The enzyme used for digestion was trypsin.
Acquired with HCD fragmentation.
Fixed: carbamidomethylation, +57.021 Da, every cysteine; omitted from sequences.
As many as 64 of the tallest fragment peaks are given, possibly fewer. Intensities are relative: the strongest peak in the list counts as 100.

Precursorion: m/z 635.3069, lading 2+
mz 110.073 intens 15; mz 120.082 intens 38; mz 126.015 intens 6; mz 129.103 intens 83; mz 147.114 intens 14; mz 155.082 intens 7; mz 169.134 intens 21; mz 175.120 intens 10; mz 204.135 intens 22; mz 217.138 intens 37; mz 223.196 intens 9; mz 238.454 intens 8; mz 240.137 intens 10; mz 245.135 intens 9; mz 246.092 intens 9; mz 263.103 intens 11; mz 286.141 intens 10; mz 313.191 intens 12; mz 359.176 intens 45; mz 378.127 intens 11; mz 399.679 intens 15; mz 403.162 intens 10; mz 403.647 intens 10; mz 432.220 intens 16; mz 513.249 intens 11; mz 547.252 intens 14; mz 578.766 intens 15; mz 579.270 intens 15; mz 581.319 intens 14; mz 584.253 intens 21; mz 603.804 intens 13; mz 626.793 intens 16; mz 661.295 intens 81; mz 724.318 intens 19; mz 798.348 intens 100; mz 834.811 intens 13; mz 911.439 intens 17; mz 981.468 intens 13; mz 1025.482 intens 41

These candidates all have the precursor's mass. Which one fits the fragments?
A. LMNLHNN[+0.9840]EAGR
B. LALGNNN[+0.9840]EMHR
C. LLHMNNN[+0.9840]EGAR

LMNLHNN[+0.9840]EAGR, listed as A. b and y ions matched to peaks: 12 for A, 2 for B and 5 for C.

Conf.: firm
Identified fragments: [(175.120, "y1"), (432.220, "y4"), (547.252, "y5"), (661.295, "y6"), (798.348, "y7"), (399.679, "y7++"), (911.439, "y8"), (1025.482, "y9"), (513.249, "y9++"), (578.766, "y10++"), (245.135, "b2"), (359.176, "b3"), (217.138, "a2"), (626.793, "prec-NH3++"), (246.092, "int MN"), (110.073, "H immonium"), (579.270, "y10++ 13C")]